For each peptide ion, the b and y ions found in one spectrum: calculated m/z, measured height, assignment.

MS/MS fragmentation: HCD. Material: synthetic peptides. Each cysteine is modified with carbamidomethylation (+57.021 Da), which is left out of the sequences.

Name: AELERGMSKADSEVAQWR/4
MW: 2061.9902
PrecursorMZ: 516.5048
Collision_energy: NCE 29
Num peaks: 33
175.119 5 y1
201.087 25 b2
245.132 1 y3(2+)
280.651 6 y4(2+)
314.171 1 b3
330.185 4 y5(2+)
361.198 20 y2
489.257 41 y3
531.254 1 y9(2+)
537.274 3 b10(2+)
540.935 4 y14(3+)
560.294 77 y4
583.949 11 y15(3+)
594.788 9 b11(2+)
595.302 4 y10(2+)
599.315 3 b5
621.644 100 y16(3+)
630.300 2 b17(3+)
638.304 8 b12(2+)
638.818 5 y11(2+)
656.336 1 b6
659.362 21 y5
664.658 32 y17(3+)
702.825 44 b13(2+)
752.359 16 b14(2+)
787.377 8 b7
787.878 2 b15(2+)
788.405 7 y6
874.409 6 b8
875.437 9 y7
990.464 2 y8
1002.504 1 b9
1061.501 2 y9

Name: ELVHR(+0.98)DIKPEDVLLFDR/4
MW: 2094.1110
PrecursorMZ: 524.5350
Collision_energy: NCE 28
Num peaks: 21
175.119 15 y1
219.111 3 y3(2+)
243.134 2 b2
275.653 9 y4(2+)
290.146 11 y2
332.195 2 y5(2+)
437.214 90 y3
479.261 1 b4
550.298 100 y4
585.313 2 y14(3+)
609.828 3 b10(2+)
618.335 4 y15(3+)
636.346 1 b5
663.382 19 y5
667.341 23 b11(2+)
672.880 1 y11(2+)
716.875 29 b12(2+)
751.373 5 b6
773.417 9 b13(2+)
864.457 10 b7
992.552 3 b8

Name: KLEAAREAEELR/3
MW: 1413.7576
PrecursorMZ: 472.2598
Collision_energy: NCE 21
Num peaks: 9
242.186 4 b2
288.203 17 y2
487.257 2 y8(2+)
499.767 1 b9(2+)
522.775 10 y9(2+)
564.288 27 b10(2+)
587.297 60 y10(2+)
620.830 2 b11(2+)
643.839 100 y11(2+)

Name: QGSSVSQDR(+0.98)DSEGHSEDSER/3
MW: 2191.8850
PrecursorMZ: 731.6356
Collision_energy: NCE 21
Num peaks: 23
175.119 1 y1
186.087 4 b2
273.119 4 b3
360.151 1 b4
391.194 3 y3
458.691 4 y8(2+)
459.220 5 b5
566.729 7 y10(2+)
624.242 6 y11(2+)
635.263 1 y5
702.785 8 y12(2+)
722.295 5 y6
736.306 2 b14(2+)
760.298 16 y13(2+)
824.328 12 y14(2+)
867.844 100 y15(2+)
901.857 4 b17(2+)
917.378 12 y16(2+)
960.894 10 y17(2+)
1004.410 9 y18(2+)
1009.894 2 b19(2+)
1032.921 4 y19(2+)
1045.418 1 y9

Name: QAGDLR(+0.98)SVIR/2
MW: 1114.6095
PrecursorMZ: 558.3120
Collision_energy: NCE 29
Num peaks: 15
175.119 21 y1
200.103 16 b2
257.124 1 b3
288.203 19 y2
372.151 3 b4
372.740 6 y6(2+)
387.271 15 y3
474.303 100 y4
485.235 3 b5
494.283 1 y9(2+)
631.389 34 y5
744.473 22 y6
859.500 6 y7
916.521 42 y8
987.558 11 y9

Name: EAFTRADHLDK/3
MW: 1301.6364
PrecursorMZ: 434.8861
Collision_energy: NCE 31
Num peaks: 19
147.113 51 y1
201.087 8 b2
256.645 29 y4(2+)
262.140 73 y2
314.158 1 y5(2+)
349.677 1 y6(2+)
375.224 39 y3
396.188 5 b7(2+)
427.728 23 y7(2+)
464.717 3 b8(2+)
478.251 94 y8(2+)
512.283 32 y4
521.259 2 b9(2+)
551.786 100 y9(2+)
578.773 29 b10(2+)
587.304 39 y10(2+)
627.310 6 y5
698.347 7 y6
791.368 5 b7

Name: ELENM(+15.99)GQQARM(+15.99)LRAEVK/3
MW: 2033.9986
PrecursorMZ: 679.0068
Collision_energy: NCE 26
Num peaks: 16
147.113 16 y1
243.134 27 b2
246.181 76 y2
372.177 8 b3
486.219 1 b4
509.795 2 y8(2+)
545.313 7 y9(2+)
609.343 13 y10(2+)
633.255 4 b5
701.883 55 y12(2+)
775.401 25 y13(2+)
832.422 73 y14(2+)
895.420 65 b15(2+)
896.943 100 y15(2+)
944.954 16 b16(2+)
953.485 2 y16(2+)

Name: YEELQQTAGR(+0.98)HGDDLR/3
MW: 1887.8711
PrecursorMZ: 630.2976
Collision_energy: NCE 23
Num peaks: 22
288.203 27 y2
293.113 55 b2
356.672 4 y6(2+)
403.230 1 y3
422.156 27 b3
463.726 7 y8(2+)
499.244 7 y9(2+)
535.240 11 b4
549.768 14 y10(2+)
575.278 4 y5
613.797 27 y11(2+)
663.298 7 b5
677.827 37 y12(2+)
712.337 11 y6
734.369 38 y13(2+)
791.357 5 b6
798.890 100 y14(2+)
801.345 11 b14(2+)
863.411 19 y15(2+)
892.405 1 b7
926.444 2 y8
963.442 1 b8

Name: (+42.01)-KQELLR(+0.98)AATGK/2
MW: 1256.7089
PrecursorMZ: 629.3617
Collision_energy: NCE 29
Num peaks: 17
147.113 18 y1
171.113 48 b1
204.134 36 y2
299.171 35 b2
305.182 50 y3
376.219 30 y4
428.214 35 b3
447.256 100 y5
541.298 31 b4
544.309 24 y10(2+)
604.341 42 y6
654.382 20 b5
717.425 48 y7
811.467 5 b6
830.509 43 y8
882.504 5 b7
959.552 61 y9

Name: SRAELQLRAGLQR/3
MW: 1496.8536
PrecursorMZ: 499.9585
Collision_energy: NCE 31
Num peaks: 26
158.092 8 b3(2+)
175.119 42 y1
244.140 10 b2
272.664 1 y5(2+)
279.156 4 b5(2+)
303.178 4 y2
315.178 2 b3
343.185 7 b6(2+)
350.714 2 y6(2+)
399.727 1 b7(2+)
407.256 5 y7(2+)
444.220 30 b4
471.286 10 y8(2+)
473.283 21 y4
477.778 20 b8(2+)
513.296 4 b9(2+)
527.828 51 y9(2+)
541.807 10 b10(2+)
544.320 34 y5
557.304 20 b5
592.349 19 y10(2+)
598.349 45 b11(2+)
627.867 100 y11(2+)
662.378 60 b12(2+)
685.363 22 b6
798.447 4 b7

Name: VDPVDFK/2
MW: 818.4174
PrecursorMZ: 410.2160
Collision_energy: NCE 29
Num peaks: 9
147.113 10 y1
215.103 34 b2
294.181 56 y2
303.168 57 y5(2+)
312.155 50 b3
409.208 29 y3
508.277 17 y4
605.329 100 y5
720.356 14 y6

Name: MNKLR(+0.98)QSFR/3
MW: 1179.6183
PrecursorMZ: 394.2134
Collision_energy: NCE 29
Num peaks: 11
175.119 39 y1
322.187 31 y2
347.685 4 y5(2+)
404.227 6 y6(2+)
409.219 75 y3
468.275 39 y7(2+)
487.270 8 b4
525.296 44 y8(2+)
537.278 100 y4
694.363 26 y5
807.447 32 y6

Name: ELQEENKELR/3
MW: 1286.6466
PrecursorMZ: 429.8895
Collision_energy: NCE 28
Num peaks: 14
175.119 39 y1
243.134 5 b2
273.174 13 y4(2+)
288.203 100 y2
330.195 52 y5(2+)
394.717 21 y6(2+)
417.246 68 y3
459.238 82 y7(2+)
523.267 40 y8(2+)
545.341 36 y4
579.809 6 y9(2+)
659.383 29 y5
788.426 21 y6
917.469 7 y7

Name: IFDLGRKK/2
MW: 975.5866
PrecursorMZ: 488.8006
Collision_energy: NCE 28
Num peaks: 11
147.113 7 y1
261.160 19 b2
301.211 9 y5(2+)
358.724 14 y6(2+)
376.187 18 b3
432.259 55 y7(2+)
488.330 71 y4
601.414 32 y5
716.441 100 y6
830.488 8 b7
863.510 35 y7